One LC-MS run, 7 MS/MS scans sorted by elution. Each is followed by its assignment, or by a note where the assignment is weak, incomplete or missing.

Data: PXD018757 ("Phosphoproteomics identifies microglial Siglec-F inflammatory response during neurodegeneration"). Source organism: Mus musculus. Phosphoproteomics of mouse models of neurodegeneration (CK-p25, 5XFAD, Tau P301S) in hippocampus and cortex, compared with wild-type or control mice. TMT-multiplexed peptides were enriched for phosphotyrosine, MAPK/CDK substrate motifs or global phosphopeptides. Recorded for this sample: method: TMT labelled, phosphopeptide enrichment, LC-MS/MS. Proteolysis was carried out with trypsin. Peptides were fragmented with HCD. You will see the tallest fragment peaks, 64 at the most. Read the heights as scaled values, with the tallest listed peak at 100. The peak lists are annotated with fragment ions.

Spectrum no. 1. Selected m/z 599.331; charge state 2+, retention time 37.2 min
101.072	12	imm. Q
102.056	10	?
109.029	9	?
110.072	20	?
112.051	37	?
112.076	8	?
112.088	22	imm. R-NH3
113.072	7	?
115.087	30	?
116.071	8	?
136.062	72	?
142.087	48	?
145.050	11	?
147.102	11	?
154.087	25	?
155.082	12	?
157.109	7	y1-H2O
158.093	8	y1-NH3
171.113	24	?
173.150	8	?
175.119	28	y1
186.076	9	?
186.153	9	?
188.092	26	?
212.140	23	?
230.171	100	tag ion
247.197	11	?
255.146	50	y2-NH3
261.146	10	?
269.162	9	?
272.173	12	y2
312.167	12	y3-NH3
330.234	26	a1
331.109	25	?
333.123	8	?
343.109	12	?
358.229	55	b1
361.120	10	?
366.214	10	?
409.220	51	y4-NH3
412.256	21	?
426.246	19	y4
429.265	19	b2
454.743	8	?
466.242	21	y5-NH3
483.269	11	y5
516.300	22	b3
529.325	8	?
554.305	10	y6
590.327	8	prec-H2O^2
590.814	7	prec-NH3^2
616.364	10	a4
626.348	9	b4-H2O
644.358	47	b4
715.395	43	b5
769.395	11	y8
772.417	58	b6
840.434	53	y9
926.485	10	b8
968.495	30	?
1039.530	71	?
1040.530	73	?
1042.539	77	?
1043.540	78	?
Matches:
1) [TMT6plex]-QASQAGPGPR	firm, 99%

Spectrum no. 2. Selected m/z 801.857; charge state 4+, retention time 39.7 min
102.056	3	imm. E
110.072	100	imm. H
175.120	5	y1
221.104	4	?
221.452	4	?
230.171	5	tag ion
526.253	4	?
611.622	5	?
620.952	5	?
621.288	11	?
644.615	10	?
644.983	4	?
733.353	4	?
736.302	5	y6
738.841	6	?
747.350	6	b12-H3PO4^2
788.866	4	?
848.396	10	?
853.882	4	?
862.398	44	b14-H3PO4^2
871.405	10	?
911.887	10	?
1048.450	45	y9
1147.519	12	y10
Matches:
1) [TMT6plex]-AESGRNHGES[Phospho]QETEHVVPSQSEC[Carbamidomethyl]QGR	speculative, 30%
2) [TMT6plex]-AES[Phospho]GRNHGESQETEHVVPSQSEC[Carbamidomethyl]QGR	speculative, 25%
3) something else	tentative, 45%

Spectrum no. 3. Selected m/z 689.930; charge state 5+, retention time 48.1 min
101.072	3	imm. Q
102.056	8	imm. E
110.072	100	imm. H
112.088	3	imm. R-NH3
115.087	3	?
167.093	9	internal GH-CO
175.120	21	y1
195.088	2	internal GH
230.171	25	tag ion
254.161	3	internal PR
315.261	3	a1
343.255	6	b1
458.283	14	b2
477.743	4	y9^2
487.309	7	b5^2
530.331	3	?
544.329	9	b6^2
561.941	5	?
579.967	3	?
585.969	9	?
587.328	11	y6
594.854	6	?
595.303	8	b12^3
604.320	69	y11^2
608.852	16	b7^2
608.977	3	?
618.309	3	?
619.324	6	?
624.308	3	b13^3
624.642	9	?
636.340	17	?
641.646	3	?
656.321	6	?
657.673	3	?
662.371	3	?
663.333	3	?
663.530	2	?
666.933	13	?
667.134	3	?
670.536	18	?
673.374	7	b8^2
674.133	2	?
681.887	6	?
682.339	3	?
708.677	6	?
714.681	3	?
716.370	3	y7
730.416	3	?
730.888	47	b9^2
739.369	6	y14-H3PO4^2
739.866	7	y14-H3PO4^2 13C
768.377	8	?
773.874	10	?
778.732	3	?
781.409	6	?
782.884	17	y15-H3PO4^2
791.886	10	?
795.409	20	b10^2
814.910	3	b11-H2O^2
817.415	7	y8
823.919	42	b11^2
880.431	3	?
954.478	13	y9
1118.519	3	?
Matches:
1) [TMT6plex]-IDASK[TMT6plex]NEEDEGHSNSS[Phospho]PRHTEAAAAQR	good, 95%

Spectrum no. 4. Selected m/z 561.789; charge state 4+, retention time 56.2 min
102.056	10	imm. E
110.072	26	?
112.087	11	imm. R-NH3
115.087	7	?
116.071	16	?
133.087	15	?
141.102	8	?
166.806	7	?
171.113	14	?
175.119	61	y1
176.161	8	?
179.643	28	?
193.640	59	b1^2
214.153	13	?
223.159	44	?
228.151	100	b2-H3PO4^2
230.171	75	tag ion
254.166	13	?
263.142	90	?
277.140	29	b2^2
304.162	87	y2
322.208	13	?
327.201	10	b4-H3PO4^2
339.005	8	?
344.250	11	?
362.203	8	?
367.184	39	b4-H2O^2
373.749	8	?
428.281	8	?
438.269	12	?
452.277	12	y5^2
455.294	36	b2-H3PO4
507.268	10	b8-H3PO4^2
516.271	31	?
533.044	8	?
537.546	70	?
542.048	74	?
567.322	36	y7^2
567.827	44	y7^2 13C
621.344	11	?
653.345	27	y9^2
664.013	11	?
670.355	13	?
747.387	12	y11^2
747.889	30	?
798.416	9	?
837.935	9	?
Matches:
1) [TMT6plex]-RS[Phospho]PTSTGDTELK[TMT6plex]EER	firm, 99%

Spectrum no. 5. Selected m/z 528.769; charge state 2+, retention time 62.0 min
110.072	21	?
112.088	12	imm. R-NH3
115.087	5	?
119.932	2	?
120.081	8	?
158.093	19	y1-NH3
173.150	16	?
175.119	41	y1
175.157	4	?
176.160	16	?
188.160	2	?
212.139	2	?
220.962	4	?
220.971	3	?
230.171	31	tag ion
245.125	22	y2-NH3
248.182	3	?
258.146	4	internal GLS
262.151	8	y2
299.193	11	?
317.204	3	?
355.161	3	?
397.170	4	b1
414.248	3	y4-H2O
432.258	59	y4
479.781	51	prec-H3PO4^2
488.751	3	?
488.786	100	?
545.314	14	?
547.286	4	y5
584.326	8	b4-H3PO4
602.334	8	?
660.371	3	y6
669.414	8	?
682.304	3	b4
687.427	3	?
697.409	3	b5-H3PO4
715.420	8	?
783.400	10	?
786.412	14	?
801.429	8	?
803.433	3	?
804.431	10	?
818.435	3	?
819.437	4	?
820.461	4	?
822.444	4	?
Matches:
1) [TMT6plex]-S[Phospho]LDGLSR	firm, 99%

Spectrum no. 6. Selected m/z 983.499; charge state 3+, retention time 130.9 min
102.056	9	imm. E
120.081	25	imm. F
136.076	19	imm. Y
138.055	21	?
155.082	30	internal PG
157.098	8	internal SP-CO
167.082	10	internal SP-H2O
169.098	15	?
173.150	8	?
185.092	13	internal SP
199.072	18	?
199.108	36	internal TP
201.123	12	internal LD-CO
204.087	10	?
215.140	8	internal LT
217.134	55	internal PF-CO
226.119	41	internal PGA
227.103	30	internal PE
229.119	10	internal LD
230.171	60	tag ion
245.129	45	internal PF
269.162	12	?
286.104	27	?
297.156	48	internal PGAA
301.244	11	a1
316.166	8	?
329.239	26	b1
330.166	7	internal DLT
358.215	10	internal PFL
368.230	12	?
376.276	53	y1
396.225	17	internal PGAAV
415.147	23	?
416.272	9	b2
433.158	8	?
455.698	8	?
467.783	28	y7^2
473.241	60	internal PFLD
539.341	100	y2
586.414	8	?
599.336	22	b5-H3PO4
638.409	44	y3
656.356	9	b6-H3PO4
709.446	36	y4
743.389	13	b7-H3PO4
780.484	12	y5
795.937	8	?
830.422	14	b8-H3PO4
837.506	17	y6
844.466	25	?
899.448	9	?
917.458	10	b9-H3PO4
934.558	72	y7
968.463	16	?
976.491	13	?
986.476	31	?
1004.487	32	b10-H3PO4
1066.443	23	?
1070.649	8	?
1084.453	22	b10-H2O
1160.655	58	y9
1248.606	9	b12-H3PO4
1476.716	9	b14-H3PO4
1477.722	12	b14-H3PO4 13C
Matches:
1) [TMT6plex]-VSGGS[Phospho]GSSSSPFLDLTPEPGAAVYK[TMT6plex]	tentative, 55%
2) [TMT6plex]-VSGGSGS[Phospho]SSSPFLDLTPEPGAAVYK[TMT6plex]	speculative, 25%
3) [TMT6plex]-VSGGSGSS[Phospho]SSPFLDLTPEPGAAVYK[TMT6plex]	speculative, 5%
4) [TMT6plex]-VSGGSGSSSS[Phospho]PFLDLTPEPGAAVYK[TMT6plex]	speculative, 5%

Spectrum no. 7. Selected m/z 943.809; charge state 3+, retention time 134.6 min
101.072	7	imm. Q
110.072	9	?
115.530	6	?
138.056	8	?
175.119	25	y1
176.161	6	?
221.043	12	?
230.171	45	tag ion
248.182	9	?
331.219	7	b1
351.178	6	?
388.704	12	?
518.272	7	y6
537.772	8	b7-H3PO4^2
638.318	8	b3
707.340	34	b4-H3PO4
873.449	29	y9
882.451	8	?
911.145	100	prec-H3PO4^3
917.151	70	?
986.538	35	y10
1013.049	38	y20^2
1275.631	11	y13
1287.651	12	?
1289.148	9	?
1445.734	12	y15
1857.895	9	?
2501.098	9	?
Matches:
1) [TMT6plex]-TC[Carbamidomethyl]FS[Phospho]PNRVIGLSSDLQQVGGASAR	good, 90%